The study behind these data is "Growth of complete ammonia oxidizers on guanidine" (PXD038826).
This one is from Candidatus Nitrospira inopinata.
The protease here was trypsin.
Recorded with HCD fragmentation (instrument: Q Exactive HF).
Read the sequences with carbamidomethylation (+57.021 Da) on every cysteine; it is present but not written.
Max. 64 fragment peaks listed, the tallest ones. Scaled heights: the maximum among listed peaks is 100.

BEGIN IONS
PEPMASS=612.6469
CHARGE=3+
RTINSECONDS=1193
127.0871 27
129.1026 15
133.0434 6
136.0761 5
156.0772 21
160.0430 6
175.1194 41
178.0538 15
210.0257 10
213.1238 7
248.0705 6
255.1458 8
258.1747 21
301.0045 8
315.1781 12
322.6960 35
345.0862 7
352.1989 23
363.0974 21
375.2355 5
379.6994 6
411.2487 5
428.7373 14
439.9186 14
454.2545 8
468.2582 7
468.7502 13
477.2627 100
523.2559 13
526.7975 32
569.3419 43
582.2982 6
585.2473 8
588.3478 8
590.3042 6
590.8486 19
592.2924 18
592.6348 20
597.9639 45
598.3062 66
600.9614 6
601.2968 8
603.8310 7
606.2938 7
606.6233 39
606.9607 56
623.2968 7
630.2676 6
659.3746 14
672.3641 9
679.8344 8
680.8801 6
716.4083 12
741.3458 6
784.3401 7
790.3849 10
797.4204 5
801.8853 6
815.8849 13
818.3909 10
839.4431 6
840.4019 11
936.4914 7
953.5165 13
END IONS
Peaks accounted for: no ion series assigned
Best candidate: unassigned
Observed mass: 1834.919 Da